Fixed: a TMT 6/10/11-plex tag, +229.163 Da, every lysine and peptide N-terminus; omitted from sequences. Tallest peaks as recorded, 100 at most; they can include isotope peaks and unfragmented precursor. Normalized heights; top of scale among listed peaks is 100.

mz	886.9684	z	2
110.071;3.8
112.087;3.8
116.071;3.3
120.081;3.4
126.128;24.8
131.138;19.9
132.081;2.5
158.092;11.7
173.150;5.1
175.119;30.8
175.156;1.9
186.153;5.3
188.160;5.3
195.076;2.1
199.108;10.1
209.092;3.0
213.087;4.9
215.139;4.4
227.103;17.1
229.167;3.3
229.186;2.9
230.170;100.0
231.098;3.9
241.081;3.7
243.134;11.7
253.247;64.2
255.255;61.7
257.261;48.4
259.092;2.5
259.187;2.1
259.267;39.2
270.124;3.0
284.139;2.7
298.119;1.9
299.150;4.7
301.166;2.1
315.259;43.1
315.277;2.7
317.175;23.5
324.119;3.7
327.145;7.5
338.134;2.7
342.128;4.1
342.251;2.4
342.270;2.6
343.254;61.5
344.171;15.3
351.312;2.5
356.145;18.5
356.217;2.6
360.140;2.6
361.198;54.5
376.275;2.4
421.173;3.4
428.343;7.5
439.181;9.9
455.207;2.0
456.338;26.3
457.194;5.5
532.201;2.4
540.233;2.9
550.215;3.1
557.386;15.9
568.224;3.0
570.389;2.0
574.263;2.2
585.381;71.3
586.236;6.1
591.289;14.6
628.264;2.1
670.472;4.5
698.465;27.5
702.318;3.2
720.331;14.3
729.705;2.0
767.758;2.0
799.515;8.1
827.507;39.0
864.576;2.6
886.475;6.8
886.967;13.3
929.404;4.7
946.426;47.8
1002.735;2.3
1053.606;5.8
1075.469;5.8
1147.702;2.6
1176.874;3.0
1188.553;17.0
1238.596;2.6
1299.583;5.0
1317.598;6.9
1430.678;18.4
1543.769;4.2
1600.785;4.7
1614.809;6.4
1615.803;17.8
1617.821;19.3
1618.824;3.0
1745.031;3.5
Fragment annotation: 175.119 y1+, 361.198 y2+, 591.289 y4+, 720.331 y5+, 946.426 y7+, 1075.469 y8+, 1188.553 y9+, 1317.598 y10+, 1430.678 y11+, 343.254 b1+, 456.338 b2+, 585.381 b3+, 698.465 b4+, 827.507 b5+, 1053.606 b7+, 158.092 y1-NH3+, 344.171 y2-NH3+, 574.263 y4-NH3+, 702.318 y5-H2O+, 929.404 y7-NH3+, 1299.583 y10-H2O+, 315.259 a1+, 428.343 a2+, 557.386 a3+, 670.472 a4+, 799.515 a5+, 886.967 parent++, 199.108 internal EP-CO, 209.092 internal EP-H2O, 213.087 internal ET-H2O, 215.139 internal IE-CO, 227.103 internal EP, 231.098 internal ET, 241.081 internal EE-H2O, 243.134 internal IE, 259.092 internal EE, 338.134 internal EPE-H2O, 342.128 internal EET-H2O, 356.145 internal EPE, 356.217 internal IEI, 360.140 internal EET, 457.194 internal PEET, 586.236 internal PEETE, 112.087 immonium R-NH3, 230.170 tag ion, 126.128 tag reporter, 131.138 tag reporter
ID: LIEIEPEETEWR
Confidence: 0.99
Modifications: only the fixed ones
Monoisotopic mass: 1771.9195 Da
Precursor mass error: +1.5 ppm
Share of listed intensity explained: 66%
Cleavages seen: 9 of 11
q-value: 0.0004
Protein match: Chloroplast lumen common family protein (KIW84_031785, A0A9D5B0S9)
Position in protein: 171-182
Residues whose order the peaks leave open: P6-E7, T9-E10

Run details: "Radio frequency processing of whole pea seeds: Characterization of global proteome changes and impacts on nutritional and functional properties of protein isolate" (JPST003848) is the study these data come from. The biological material was derived from Lathyrus oleraceus subsp. oleraceus. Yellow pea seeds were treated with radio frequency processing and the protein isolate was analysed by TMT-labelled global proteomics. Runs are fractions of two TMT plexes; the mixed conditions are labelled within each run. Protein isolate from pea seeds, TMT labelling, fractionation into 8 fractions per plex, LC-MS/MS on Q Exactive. Sample details: material: seed protein isolate. Protease for the digest: trypsin. MS instrument: Q Exactive.